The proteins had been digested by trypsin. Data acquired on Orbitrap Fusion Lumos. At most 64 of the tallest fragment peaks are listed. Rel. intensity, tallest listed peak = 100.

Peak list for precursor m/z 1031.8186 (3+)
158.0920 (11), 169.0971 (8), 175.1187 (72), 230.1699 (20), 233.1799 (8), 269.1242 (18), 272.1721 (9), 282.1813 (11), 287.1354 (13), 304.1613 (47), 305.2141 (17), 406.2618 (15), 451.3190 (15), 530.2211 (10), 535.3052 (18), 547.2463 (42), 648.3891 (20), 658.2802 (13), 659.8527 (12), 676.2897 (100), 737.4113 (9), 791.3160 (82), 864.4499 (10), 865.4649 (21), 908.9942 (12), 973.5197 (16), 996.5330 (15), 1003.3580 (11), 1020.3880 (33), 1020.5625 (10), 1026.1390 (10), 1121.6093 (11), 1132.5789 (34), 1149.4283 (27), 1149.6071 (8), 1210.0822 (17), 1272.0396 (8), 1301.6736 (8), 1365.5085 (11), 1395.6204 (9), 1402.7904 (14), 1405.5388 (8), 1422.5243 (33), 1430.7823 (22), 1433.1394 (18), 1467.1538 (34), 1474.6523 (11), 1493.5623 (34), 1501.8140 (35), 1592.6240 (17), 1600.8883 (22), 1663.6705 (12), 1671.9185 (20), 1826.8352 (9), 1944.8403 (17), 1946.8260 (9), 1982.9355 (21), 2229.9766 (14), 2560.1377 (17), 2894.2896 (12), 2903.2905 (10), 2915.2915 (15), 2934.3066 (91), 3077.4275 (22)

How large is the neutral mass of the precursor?
From (m/z − 1.00728) × 3 we get 3092.434 Da.

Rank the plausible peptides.
1. [TMTpro]-TELSEREPALAVAGSEENDDENEER (99%)

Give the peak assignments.
158.0920 y1-NH3+, 169.0971 int. PA, 175.1187 y1+, 282.1813 int. PAL, 287.1354 y2-NH3+, 304.1613 y2+, 305.2141 tag ion, 406.2618 b1+, 530.2211 y4-NH3+, 535.3052 b2+, 547.2463 y4+, 648.3891 b3+, 658.2802 y5-H2O+, 676.2897 y5+, 791.3160 y6+, 1003.3580 y8-NH3+, 1020.3880 y8+, 1020.5625 b6+, 1026.1390 precursor-NH3+++, 1121.6093 a7+, 1132.5789 b7-NH3+, 1149.4283 y9+, 1149.6071 b7+, 1365.5085 y11+, 1402.7904 a10+, 1422.5243 y12+, 1430.7823 b10+, 1493.5623 y13+, 1501.8140 b11+, 1592.6240 y14+, 1600.8883 b12+, 1663.6705 y15+, 1671.9185 b13+, 1944.8403 y18+, 2229.9766 y20+